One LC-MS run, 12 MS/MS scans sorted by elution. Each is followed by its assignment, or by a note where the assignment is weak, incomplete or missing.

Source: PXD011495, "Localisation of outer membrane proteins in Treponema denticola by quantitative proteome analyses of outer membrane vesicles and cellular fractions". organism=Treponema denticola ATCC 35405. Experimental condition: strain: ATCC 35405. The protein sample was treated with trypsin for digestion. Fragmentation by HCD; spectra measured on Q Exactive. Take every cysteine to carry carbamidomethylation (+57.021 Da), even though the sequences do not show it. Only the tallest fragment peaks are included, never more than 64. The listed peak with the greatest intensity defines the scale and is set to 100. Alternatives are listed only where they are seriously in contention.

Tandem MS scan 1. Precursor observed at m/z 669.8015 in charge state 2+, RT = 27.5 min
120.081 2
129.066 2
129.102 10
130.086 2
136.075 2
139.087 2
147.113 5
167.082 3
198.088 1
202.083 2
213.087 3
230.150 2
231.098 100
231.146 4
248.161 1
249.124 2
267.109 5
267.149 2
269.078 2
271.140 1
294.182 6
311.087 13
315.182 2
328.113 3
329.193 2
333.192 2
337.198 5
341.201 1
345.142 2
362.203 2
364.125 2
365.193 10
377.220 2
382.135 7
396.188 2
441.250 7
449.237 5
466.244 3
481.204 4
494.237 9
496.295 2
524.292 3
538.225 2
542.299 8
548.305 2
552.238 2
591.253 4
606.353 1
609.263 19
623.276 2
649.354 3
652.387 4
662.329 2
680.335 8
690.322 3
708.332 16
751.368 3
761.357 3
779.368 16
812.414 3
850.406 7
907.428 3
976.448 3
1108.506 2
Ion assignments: 231.098: y2+ +PD | 345.142: y3+ +N | 129.066: b2+ +AG | 365.193: b4+ +VH | 494.237: b5+ +E | 609.263: b6+ +D | 708.332: b7+ +V | 779.368: b8+ +A | 850.406: b9+ +A | 907.428: b10+ +G | 1108.506: b12+ +SN | 213.087: y2-H2O+ | 328.113: y3-NH3+ | 591.253: b6-H2O+ | 690.322: b7-H2O+ | 761.357: b8-H2O+ | 976.448: b11-H2O+ | 337.198: a4+ | 466.244: a5+ | 680.335: a7+ | 202.083: internal SN | 267.109: internal HE | 364.125: internal HED-H2O | 382.135: internal HED | 481.204: internal VHED
Proposed sequence: AGVHEDVAAGSNPD
Confidence: confident

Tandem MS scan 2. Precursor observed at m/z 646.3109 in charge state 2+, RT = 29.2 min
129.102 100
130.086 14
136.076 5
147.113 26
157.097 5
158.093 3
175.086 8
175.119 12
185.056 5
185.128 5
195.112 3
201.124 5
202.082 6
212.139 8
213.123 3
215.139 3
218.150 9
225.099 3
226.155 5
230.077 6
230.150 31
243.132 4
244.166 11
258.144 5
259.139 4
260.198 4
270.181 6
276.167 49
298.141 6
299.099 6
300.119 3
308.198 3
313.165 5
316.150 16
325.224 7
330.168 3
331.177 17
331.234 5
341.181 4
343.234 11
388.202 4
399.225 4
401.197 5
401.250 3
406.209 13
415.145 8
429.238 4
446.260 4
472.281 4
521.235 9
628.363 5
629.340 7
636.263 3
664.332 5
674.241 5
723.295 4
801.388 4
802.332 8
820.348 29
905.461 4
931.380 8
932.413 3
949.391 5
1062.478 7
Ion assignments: 147.113: y1+ +K | 406.209: y3+ +GW[+15.9949] | 521.235: y4+ +D | 636.263: y5+ +D | 723.295: y6+ +S | 820.348: y7+ +P | 949.391: y8+ +E | 1062.478: y9+ +I | 230.150: b2+ +TK | 343.234: b3+ +I | 472.281: b4+ +E | 129.102: y1-H2O+ | 130.086: y1-NH3+ | 331.177: y2-H2O+ | 802.332: y7-H2O+ | 931.380: y8-H2O+ | 212.139: b2-H2O+ | 213.123: b2-NH3+ | 325.224: b3-H2O+ | 276.167: b5-H2O++ | 215.139: internal IE-CO | 243.132: internal IE | 300.119: internal PSD | 415.145: internal PSDD | 674.241: internal PSDDGW[+15.9949]
Proposed sequence: TKIEPSDDGW[+15.9949]K
Confidence: likely

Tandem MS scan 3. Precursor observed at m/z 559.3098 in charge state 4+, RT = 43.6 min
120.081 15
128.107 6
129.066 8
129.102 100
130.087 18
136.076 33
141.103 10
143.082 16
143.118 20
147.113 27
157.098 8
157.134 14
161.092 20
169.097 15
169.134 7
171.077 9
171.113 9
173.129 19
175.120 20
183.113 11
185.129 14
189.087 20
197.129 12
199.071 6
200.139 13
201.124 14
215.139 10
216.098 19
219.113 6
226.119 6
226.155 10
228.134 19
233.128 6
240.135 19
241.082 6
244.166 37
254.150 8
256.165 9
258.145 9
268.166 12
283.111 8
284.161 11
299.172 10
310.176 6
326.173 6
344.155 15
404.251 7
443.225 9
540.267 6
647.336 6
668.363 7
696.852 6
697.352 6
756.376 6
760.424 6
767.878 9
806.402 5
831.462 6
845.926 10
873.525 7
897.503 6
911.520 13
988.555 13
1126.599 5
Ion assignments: 147.113: y1+ +K | 244.166: y2+ +P | 911.520: y8+ | 216.098: b2+ +SQ | 344.155: b3+ +Q | 443.225: b4+ +V | 129.102: y1-H2O+ | 130.087: y1-NH3+ | 226.155: y2-H2O+ | 199.071: b2-NH3+
Proposed sequence: SQQVQEPAVVEKPVE[+14.0157]EAKPK
Confidence: unlikely
Close rivals: SQQVQEPAVVEKPVEE[+14.0157]AKPK - unlikely
The peaks do not settle the modification site.

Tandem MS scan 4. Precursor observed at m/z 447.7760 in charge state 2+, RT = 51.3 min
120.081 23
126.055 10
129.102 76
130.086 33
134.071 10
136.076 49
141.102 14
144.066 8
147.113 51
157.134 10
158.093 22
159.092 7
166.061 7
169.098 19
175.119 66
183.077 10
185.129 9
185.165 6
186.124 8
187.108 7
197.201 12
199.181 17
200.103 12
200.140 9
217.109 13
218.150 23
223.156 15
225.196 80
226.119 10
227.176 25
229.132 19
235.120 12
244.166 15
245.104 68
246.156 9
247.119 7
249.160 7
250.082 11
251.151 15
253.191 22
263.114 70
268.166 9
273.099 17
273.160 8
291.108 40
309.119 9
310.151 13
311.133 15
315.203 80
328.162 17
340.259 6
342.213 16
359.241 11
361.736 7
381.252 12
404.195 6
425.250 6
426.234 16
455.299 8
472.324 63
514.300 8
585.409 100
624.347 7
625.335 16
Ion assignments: 147.113: y1+ +K | 218.150: y2+ +A | 315.203: y3+ +P | 514.300: y5+ +AQ | 253.191: b2+ +[+26.0157]-IL | 381.252: b3+ +Q | 129.102: y1-H2O+ | 130.086: y1-NH3+ | 200.140: y2-H2O+ | 425.250: y4-H2O+ | 426.234: y4-NH3+ | 625.335: y6-NH3+ | 225.196: a2+ | 328.162: internal QAQ
Proposed sequence: [+26.0157]-ILQAQPAK
Confidence: probable

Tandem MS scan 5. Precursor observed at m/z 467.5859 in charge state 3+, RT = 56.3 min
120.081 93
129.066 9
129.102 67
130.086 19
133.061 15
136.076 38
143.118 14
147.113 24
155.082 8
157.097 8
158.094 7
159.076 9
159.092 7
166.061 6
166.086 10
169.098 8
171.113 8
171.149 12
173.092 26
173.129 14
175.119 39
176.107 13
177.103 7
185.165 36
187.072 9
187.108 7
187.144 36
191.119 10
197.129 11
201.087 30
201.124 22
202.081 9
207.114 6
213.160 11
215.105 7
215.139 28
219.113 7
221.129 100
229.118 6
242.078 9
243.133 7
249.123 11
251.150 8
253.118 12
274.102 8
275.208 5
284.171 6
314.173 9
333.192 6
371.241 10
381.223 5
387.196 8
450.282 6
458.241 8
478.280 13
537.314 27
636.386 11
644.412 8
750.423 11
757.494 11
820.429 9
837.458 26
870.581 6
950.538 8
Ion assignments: 175.119: y1+ +R | 450.282: y3+ +FK | 537.314: y4+ +S | 636.386: y5+ +V | 750.423: y6+ +N | 837.458: y7+ +S | 950.538: y8+ +L | 249.123: b2+ +TF | 158.094: y1-NH3+ | 820.429: y7-NH3+ | 221.129: a2+ | 314.173: internal AEL | 120.081: imm F
Proposed sequence: TFAELSNVSFKR isolated at M+2
Confidence: confident

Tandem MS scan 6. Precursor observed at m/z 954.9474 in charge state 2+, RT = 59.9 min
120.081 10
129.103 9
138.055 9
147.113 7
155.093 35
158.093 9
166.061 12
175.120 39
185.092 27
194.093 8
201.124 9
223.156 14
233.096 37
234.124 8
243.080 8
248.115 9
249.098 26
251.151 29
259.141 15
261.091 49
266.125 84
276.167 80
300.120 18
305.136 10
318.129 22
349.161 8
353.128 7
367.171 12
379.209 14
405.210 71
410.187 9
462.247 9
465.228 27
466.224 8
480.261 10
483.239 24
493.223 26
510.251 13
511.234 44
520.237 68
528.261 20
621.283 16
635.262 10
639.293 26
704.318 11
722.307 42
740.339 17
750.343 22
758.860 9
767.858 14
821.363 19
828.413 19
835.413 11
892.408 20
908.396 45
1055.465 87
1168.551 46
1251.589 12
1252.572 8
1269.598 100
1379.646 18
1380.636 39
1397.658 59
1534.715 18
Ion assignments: 175.120: y1+ +R | 276.167: y2+ +T | 405.210: y3+ +E | 520.237: y4+ +D | 635.262: y5+ +D | 821.363: y7+ +VS | 908.396: y8+ +S | 1055.465: y9+ +F | 1168.551: y10+ +I | 1269.598: y11+ +T | 1397.658: y12+ +Q | 1534.715: y13+ +H | 767.858: y13++ | 261.091: b2+ +EM | 511.234: b4+ +IH | 639.293: b5+ +Q | 740.339: b6+ +T | 158.093: y1-NH3+ | 259.141: y2-NH3+ | 1251.589: y11-H2O+ | 1252.572: y11-NH3+ | 1379.646: y12-H2O+ | 1380.636: y12-NH3+ | 758.860: y13-H2O++ | 243.080: b2-H2O+ | 493.223: b4-H2O+ | 621.283: b5-H2O+ | 835.413: b7-H2O+ | 233.096: a2+ | 483.239: a4+ | 223.156: internal IH-CO | 251.151: internal IH | 266.125: internal HQ | 349.161: internal HQT-H2O | 367.171: internal HQT | 379.209: internal IHQ | 480.261: internal IHQT | 510.251: internal MIHQ | 120.081: imm F
Proposed sequence: EMIHQTIFSVSDDETR isolated at M+1
Confidence: confident

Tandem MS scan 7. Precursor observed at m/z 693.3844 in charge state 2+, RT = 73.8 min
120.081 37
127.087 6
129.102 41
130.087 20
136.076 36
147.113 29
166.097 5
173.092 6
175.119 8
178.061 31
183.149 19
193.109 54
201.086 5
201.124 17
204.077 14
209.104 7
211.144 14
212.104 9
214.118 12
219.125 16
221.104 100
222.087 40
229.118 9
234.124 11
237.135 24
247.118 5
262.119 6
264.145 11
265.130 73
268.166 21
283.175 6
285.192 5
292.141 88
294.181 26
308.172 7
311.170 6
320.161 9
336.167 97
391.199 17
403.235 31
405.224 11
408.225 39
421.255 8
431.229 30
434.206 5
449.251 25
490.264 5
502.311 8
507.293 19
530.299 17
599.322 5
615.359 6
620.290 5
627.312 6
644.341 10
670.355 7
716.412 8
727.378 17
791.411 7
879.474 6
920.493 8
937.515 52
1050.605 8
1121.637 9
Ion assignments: 147.113: y1+ +K | 294.181: y2+ +F | 408.225: y3+ +N | 507.293: y4+ +V | 670.355: y5+ +Y | 727.378: y6+ +G | 937.515: y8+ +PL | 1050.605: y9+ +L | 1121.637: y10+ +A | 265.130: b2+ +[+26.0157]-TH | 336.167: b3+ +A | 449.251: b4+ +L | 716.412: b7+ +PLG | 879.474: b8+ +Y | 129.102: y1-H2O+ | 130.087: y1-NH3+ | 391.199: y3-NH3+ | 490.264: y4-NH3+ | 920.493: y8-NH3+ | 247.118: b2-H2O+ | 237.135: a2+ | 308.172: a3+ | 421.255: a4+ | 183.149: internal LP-CO | 209.104: internal HA | 211.144: internal LP | 214.118: internal VN | 234.124: internal NF-CO | 262.119: internal NF | 268.166: internal PLG | 320.161: internal GYV | 431.229: internal PLGY | 434.206: internal GYVN | 530.299: internal PLGYV | 644.341: internal PLGYVN | 120.081: imm F | 136.076: imm Y
Proposed sequence: [+26.0157]-THALPLGYVNFK
Confidence: probable

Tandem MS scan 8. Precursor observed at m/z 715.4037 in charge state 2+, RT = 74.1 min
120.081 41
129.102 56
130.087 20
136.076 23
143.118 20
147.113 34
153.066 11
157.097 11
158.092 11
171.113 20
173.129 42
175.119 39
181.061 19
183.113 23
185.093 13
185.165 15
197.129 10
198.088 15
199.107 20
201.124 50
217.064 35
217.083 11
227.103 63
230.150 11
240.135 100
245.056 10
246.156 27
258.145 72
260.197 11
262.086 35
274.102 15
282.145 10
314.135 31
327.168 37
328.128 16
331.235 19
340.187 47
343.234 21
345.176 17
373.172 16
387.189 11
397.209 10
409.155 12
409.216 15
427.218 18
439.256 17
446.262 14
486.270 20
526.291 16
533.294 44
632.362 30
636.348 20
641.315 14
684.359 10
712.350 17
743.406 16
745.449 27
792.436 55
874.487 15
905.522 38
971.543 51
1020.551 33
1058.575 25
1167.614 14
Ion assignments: 147.113: y1+ +K | 260.197: y2+ +I | 331.235: y3+ +A | 446.262: y4+ +D | 533.294: y5+ +S | 632.362: y6+ +V | 745.449: y7+ +I | 874.487: y8+ +E | 971.543: y9+ +P | 486.270: y9++ | 1058.575: y10+ +S | 201.124: b2+ +IS | 258.145: b3+ +G | 684.359: b7+ | 129.102: y1-H2O+ | 130.087: y1-NH3+ | 183.113: b2-H2O+ | 240.135: b3-H2O+ | 173.129: a2+ | 230.150: a3+ | 274.102: internal SDA | 314.135: internal SPE | 340.187: internal PEI | 345.176: internal SGLS | 373.172: internal VSDA | 387.189: internal SDAI | 427.218: internal LSPE | 439.256: internal PEIV | 526.291: internal PEIVS | 641.315: internal PEIVSD
Proposed sequence: ISGLSPEIVSDAIK isolated at M+1
Confidence: confident

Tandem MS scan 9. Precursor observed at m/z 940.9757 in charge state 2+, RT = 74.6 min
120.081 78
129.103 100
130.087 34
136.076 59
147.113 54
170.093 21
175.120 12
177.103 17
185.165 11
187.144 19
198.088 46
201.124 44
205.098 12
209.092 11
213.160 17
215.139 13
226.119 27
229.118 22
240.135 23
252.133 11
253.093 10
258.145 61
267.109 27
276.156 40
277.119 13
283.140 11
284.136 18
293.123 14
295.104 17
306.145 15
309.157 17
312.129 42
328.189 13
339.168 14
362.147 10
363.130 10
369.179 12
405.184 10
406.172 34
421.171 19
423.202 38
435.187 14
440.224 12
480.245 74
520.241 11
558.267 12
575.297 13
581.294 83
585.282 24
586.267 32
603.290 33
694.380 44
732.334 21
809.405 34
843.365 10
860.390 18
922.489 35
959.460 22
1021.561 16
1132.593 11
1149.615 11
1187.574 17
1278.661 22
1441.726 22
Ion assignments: 147.113: y1+ +K | 276.156: y2+ +E | 480.245: y4+ +GF | 581.294: y5+ +T | 694.380: y6+ +I | 809.405: y7+ +D | 922.489: y8+ +L | 1021.561: y9+ +V | 1149.615: y10+ +Q | 1278.661: y11+ +E | 1441.726: y12+ +Y | 198.088: b2+ +[+26.0157]-NG | 312.129: b3+ +N | 440.224: b4+ +K | 603.290: b5+ +Y | 732.334: b6+ +E | 860.390: b7+ +Q | 959.460: b8+ +V | 1187.574: b10+ +LD | 129.103: y1-H2O+ | 130.087: y1-NH3+ | 258.145: y2-H2O+ | 1132.593: y10-NH3+ | 295.104: b3-NH3+ | 423.202: b4-NH3+ | 585.282: b5-H2O+ | 586.267: b5-NH3+ | 843.365: b7-NH3+ | 170.093: a2+ | 284.136: a3+ | 575.297: a5+ | 177.103: internal GF-CO | 185.165: internal VL-CO | 187.144: internal IT-CO | 201.124: internal LD-CO | 205.098: internal GF | 213.160: internal VL | 215.139: internal IT | 229.118: internal LD | 277.119: internal FE | 306.145: internal TGF | 328.189: internal VLD | 421.171: internal YEQ | 435.187: internal TGFE | 520.241: internal YEQV | 120.081: imm F | 136.076: imm Y
Proposed sequence: [+26.0157]-NGNKYEQVLDITGFEK
Confidence: probable

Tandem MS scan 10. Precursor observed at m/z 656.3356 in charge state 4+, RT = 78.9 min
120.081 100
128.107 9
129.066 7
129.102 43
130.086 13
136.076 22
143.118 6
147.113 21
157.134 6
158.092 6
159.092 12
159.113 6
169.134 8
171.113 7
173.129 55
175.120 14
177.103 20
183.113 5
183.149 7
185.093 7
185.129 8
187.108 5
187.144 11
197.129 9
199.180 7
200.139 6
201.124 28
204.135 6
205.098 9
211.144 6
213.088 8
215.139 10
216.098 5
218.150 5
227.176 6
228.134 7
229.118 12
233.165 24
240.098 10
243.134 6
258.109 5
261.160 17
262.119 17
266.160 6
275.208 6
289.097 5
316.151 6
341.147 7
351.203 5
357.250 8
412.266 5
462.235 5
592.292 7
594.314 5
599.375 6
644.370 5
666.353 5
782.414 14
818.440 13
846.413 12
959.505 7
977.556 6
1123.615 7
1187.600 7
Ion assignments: 147.113: y1+ +K | 275.208: y2+ +K | 412.266: y3+ +H | 846.413: y7+ | 959.505: y8+ +I | 1187.600: y10+ +DL | 594.314: y10++ | 201.124: b2+ +TV | 462.235: b4+ +FN | 129.102: y1-H2O+ | 130.086: y1-NH3+ | 782.414: y7-CH4SO+ | 1123.615: y10-CH4SO+ | 183.113: b2-H2O+ | 173.129: a2+ | 316.151: internal SVE | 120.081: imm F
Proposed sequence: TVFNLTDSVEQTVDLISM[+15.9949]EAHKK isolated at M+1
Confidence: probable

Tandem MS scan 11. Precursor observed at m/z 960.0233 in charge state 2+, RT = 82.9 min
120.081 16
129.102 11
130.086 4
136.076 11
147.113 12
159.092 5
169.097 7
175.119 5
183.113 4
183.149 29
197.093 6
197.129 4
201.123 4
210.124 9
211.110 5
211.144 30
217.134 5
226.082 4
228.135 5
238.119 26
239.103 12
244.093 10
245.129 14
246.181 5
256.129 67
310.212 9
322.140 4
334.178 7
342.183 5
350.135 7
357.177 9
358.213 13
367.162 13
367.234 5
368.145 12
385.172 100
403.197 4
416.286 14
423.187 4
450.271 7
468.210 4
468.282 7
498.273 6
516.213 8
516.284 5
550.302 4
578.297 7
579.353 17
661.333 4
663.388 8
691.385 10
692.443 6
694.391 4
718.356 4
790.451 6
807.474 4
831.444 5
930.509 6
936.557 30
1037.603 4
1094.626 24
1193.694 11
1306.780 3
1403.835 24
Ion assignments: 147.113: y1+ +K | 246.181: y2+ +V | 416.286: y4+ +GL | 579.353: y5+ +Y | 936.557: y8+ +PFI | 1037.603: y9+ +T | 1094.626: y10+ +G | 1193.694: y11+ +V | 1306.780: y12+ +L | 1403.835: y13+ +P | 256.129: b2+ +[+42.0106]-VN | 385.172: b3+ +E | 516.213: b4+ +M | 129.102: y1-H2O+ | 130.086: y1-NH3+ | 238.119: b2-H2O+ | 239.103: b2-NH3+ | 367.162: b3-H2O+ | 368.145: b3-NH3+ | 228.135: a2+ | 357.177: a3+ | 183.149: internal PL-CO | 211.144: internal PL | 217.134: internal PF-CO | 226.082: internal NE-H2O | 244.093: internal NE | 245.129: internal PF | 310.212: internal PLV | 334.178: internal IYG | 342.183: internal MPL | 358.213: internal PFI | 367.234: internal PLVG | 403.197: internal GTPF | 468.282: internal PLVGT | 578.297: internal PFIYG | 691.385: internal PFIYGL | 120.081: imm F | 136.076: imm Y
Proposed sequence: [+42.0106]-VNEMPLVGTPFIYGLVK
Confidence: likely

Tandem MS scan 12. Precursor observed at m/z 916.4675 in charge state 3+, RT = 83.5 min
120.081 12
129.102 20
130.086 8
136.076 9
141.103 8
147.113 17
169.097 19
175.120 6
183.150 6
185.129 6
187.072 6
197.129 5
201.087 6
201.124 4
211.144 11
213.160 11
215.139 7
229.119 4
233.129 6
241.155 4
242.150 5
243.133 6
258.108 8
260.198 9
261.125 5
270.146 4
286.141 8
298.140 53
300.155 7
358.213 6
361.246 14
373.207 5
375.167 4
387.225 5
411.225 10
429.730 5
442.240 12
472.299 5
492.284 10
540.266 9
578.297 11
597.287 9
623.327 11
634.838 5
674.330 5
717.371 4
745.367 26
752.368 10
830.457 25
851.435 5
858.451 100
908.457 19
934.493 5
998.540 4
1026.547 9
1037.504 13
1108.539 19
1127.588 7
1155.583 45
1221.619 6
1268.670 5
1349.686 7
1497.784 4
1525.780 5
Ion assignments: 147.113: y1+ +K | 260.198: y2+ +L | 361.246: y3+ +T | 492.284: y4+ +M | 623.327: y5+ +M | 752.368: y6+ +E | 851.435: y7+ +V | 908.457: y8+ +G | 1037.504: y9+ +E | 1108.539: y10+ +A | 1221.619: y11+ +L | 1349.686: y13+ +GA | 442.240: b4+ | 674.330: b6+ +MT | 745.367: b7+ +A | 858.451: b8+ +L | 429.730: b8++ | 1026.547: b10+ +PA | 1155.583: b11+ +E | 578.297: b11++ | 1268.670: b12+ +I | 634.838: b12++ | 1525.780: b15+ +EGA | 129.102: y1-H2O+ | 130.086: y1-NH3+ | 717.371: a7+ | 830.457: a8+ | 998.540: a10+ | 1127.588: a11+ | 1497.784: a15+ | 141.103: internal PA-CO | 169.097: internal PA | 183.150: internal LP-CO | 185.129: internal AL | 187.072: internal AD | 197.129: internal TL-H2O | 201.087: internal AE | 201.124: internal VE-CO | 211.144: internal LP | 215.139: internal TL | 229.119: internal VE | 242.150: internal GAL | 243.133: internal EI | 258.108: internal EGA | 286.141: internal VAD | 298.140: internal PAE | 300.155: internal IEG | 411.225: internal LPAE | 540.266: internal PAEIE | 597.287: internal PAEIEG
Proposed sequence: RVADMTALPAEIEGALAEGVEMMTLK isolated at M+1
Confidence: confident